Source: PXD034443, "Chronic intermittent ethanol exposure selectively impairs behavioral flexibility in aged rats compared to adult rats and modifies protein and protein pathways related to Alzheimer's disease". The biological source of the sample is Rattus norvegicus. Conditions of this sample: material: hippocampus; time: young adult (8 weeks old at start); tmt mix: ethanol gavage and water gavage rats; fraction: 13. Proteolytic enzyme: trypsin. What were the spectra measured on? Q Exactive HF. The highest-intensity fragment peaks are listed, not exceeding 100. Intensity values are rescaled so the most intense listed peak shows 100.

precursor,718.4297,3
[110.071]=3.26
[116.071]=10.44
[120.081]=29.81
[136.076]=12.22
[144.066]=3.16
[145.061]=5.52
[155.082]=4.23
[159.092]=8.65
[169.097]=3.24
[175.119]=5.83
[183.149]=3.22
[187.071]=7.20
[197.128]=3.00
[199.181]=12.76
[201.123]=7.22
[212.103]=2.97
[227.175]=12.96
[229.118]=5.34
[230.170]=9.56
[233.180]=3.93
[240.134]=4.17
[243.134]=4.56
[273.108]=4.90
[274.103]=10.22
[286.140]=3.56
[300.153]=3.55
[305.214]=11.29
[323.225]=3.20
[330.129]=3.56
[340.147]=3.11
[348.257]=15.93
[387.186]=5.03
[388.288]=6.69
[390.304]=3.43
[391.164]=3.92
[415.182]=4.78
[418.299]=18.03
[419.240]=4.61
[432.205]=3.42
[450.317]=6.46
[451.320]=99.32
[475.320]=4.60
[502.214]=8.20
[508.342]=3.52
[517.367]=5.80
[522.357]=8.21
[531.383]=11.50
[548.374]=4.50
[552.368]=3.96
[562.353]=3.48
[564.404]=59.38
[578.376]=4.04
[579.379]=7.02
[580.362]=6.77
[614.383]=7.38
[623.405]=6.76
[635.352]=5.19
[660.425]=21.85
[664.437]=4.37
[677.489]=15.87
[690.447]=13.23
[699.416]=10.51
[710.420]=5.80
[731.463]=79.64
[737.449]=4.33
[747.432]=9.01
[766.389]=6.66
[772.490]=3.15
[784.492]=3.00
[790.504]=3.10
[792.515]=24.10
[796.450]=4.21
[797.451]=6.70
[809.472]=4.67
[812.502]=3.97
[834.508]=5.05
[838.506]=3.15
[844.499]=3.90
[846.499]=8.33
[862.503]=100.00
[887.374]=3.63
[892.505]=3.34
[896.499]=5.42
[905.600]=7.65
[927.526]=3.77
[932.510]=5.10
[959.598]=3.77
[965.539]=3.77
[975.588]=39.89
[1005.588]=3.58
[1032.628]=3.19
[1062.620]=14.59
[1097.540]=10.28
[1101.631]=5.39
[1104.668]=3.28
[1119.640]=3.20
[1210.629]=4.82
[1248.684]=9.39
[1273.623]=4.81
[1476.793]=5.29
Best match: [TMTpro]-ILEAMISGELDILK[TMTpro]
ID confidence: very strong, 99%
Alternatives: none
Mass error: -0.1 ppm | Explained intensity: 62% | Backbone bonds with an ion: 13 of 13 | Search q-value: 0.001 | From protein: Mitochondrial import inner membrane translocase subunit TIM44 (Timm44, O35094) | Position in protein: 328-341 | Species: Rattus norvegicus | Precursor neutral mass: 2152.267 Da | Termini: one end was not made by the enzyme
Peaks accounted for: 145.061 int(SG), 187.071 int(GE), 199.181 int(IL-CO), 201.123 int(IS), 227.175 int(IL), 229.118 int(LD), 243.134 int(LE), 274.103 int(SGE), 300.153 int(GEL), 305.214 tag ion, 387.186 int(ISGE), 390.304 a1, 415.182 int(GELD), 418.299 b1, 451.320 y1, 531.383 b2, 564.404 y2, 660.425 b3, 677.489 y3, 731.463 b4, 747.432 y11++, 792.515 y4, 834.508 a5, 844.499 b5-H2O, 862.503 b5, 905.600 y5, 975.588 b6, 1062.620 b7, 1101.631 b8-H2O, 1119.640 b8, 1248.684 b9, 1476.793 b11